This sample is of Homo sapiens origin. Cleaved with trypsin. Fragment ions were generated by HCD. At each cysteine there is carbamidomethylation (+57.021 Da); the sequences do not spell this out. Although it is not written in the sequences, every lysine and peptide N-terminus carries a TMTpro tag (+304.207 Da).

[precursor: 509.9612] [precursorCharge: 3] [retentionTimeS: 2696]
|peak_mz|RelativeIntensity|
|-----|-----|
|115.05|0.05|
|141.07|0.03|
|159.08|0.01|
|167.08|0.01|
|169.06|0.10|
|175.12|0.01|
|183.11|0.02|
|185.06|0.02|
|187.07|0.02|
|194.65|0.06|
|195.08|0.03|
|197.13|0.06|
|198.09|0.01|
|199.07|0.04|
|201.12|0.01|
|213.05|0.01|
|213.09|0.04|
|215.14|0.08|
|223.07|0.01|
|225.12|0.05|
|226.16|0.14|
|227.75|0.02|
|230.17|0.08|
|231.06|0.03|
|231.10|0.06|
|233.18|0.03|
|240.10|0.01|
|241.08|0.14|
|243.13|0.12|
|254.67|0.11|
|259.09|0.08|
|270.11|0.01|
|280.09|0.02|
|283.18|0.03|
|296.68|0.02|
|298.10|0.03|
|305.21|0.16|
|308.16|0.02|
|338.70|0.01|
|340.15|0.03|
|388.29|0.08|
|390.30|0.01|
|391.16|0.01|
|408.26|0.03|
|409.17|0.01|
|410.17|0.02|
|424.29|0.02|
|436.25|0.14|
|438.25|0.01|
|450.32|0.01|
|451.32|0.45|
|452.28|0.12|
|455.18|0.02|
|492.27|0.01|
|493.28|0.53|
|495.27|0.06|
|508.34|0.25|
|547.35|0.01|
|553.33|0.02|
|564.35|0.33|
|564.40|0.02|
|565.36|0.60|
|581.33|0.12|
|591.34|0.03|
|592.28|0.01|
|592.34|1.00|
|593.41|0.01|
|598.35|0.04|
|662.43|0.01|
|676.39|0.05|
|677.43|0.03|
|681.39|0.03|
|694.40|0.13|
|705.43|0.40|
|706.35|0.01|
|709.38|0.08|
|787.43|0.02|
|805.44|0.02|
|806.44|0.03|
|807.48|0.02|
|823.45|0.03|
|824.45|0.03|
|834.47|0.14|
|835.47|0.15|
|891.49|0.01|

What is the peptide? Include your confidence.
MGVLEEGGK (confidence 99%)

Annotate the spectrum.
115.05 -> internal GG, 159.08 -> internal EG-CO, 169.06 -> internal EG-H2O, 187.07 -> internal EG, 215.14 -> internal LE-CO, 225.12 -> internal LE-H2O, 226.16 -> y1++, 231.10 -> internal EE-CO, 241.08 -> internal EE-H2O, 243.13 -> internal LE, 254.67 -> y2++, 259.09 -> internal EE, 283.18 -> y3++, 305.21 -> intact tag, 338.70 -> y4-H2O++, 408.26 -> a1, 436.25 -> b1, 451.32 -> y1, 493.28 -> b2, 508.34 -> y2, 547.35 -> y3-H2O, 564.35 -> a3, 565.36 -> y3, 592.34 -> b3, 676.39 -> y4-H2O, 677.43 -> a4, 694.40 -> y4, 705.43 -> b4, 805.44 -> y5-H2O, 823.45 -> y5, 834.47 -> b5, 835.47 -> b5 iso1